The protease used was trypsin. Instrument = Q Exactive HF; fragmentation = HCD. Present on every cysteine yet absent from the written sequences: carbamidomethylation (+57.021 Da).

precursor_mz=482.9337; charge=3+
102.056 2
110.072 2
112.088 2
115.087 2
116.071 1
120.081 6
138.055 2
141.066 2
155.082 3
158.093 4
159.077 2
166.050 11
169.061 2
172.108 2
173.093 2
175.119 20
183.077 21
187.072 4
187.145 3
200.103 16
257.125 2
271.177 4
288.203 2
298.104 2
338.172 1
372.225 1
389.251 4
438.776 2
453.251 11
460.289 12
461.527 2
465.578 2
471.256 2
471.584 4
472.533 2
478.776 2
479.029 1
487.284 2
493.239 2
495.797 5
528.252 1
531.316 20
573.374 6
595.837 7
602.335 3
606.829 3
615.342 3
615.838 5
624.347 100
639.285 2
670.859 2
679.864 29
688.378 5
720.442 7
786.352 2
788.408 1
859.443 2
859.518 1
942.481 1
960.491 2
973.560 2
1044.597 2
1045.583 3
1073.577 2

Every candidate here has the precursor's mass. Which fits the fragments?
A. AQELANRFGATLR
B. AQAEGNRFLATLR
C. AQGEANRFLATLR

Selected: C, AQGEANRFLATLR.

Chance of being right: 0.99
Peak identities: [(102.056, "imm. E"), (112.088, "imm. R-NH3"), (120.081, "imm. F"), (155.082, "internal AT-H2O"), (158.093, "y1-NH3"), (159.077, "internal GE-CO"), (169.061, "internal GE-H2O"), (172.108, "a2"), (173.093, "internal AT"), (175.119, "y1"), (183.077, "b2-NH3"), (187.072, "internal GE"), (200.103, "b2"), (257.125, "b3"), (271.177, "y2-NH3"), (288.203, "y2"), (372.225, "y3-NH3"), (389.251, "y3"), (438.776, "y7^2"), (460.289, "y4"), (487.284, "y8-NH3^2"), (495.797, "y8^2"), (531.316, "y9^2"), (573.374, "y5"), (595.837, "y10^2"), (615.342, "y11-H2O^2"), (615.838, "y11-NH3^2"), (624.347, "y11^2"), (679.864, "y12-NH3^2"), (688.378, "y12^2"), (720.442, "y6"), (859.518, "y7-NH3"), (973.560, "y8-NH3"), (1044.597, "y9-NH3")]